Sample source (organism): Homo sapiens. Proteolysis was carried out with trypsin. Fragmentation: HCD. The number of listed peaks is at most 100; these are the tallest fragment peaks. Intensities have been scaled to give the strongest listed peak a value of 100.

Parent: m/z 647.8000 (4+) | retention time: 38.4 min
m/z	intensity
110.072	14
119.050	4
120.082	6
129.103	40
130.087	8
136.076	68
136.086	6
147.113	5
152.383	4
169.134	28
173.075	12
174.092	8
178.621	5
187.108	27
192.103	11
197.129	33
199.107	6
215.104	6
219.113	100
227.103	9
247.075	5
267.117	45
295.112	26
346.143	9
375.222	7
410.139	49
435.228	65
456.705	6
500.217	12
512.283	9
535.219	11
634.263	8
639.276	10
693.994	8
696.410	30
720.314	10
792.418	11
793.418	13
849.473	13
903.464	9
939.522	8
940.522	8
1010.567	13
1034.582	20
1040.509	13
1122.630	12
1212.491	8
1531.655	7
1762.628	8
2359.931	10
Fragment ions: 147.113 y1, 375.222 y3, 512.283 y4, 696.410 y6, 939.522 y9, 1010.567 y10, 1040.509 y19(2+), 693.994 y19(3+), 295.112 b2, 410.139 b3, 129.103 y1-H2O, 130.087 y1-NH3, 267.117 a2, 346.143 internal-MDV, 110.072 imm H, 136.076 imm Y, 940.522 y9 13C
Sequences that fit: {"YMDVPENN[+0.9840]QHGYEAGSVALHVEK": "35%", "YMDVPEN[+0.9840]NQHGYEAGSVALHVEK": "30%", "YMDVPENNQ[+0.9840]HGYEAGSVALHVEK": "25%"}
Positional isomers that this scan does not fully resolve.
Neutral mass: 2587.171 Da